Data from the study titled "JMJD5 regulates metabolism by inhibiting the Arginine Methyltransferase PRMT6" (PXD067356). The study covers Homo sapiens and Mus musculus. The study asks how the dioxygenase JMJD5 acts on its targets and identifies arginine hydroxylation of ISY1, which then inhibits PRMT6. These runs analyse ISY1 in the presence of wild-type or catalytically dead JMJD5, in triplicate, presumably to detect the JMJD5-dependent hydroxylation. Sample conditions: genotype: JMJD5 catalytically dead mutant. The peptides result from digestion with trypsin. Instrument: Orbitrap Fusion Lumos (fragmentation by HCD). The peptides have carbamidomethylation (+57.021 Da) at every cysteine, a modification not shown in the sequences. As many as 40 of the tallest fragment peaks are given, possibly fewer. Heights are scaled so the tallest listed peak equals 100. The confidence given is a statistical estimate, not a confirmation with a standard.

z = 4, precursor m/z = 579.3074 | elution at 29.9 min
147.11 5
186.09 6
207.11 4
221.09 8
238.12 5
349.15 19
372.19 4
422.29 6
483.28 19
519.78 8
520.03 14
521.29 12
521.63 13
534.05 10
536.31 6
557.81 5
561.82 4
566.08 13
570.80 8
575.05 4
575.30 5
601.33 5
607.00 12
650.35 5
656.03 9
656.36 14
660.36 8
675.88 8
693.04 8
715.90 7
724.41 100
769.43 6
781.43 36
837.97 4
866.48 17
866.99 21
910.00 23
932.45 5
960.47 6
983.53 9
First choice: YGQFSGLNPGGRPITPPRNSAK
How sure: 0.90
Modified residues: none
Chemical formula: C102H160N32O30
Calculated mass: 2313.1978 Da
Measured neutral mass: 2313.200 Da
Order not fixed by the main ion series: Y1-G2, G10-T15, P16-A21
Peaks accounted for:
| m/z | ion |
|---|---|
| 147.11 | y(1) |
| 769.43 | y(7) |
| 675.88 | y(13)^2 |
| 724.41 | y(14)^2 |
| 483.28 | y(14)^3 |
| 781.43 | y(15)^2 |
| 521.29 | y(15)^3 |
| 837.97 | y(16)^2 |
| 866.48 | y(17)^2 |
| 910.00 | y(18)^2 |
| 607.00 | y(18)^3 |
| 983.53 | y(19)^2 |
| 656.03 | y(19)^3 |
| 221.09 | b(2) |
| 349.15 | b(3) |
| 715.90 | y(14)-17^2 |
| 575.05 | precursor-17^4 |
| 186.09 | internal-GQ |
| 372.19 | internal-SGLN |
| 521.63 | y(15)^3 M+1 |
| 575.30 | precursor-17^4 M+1 |
| 656.36 | y(19)^3 M+1 |
| 866.99 | y(17)^2 M+1 |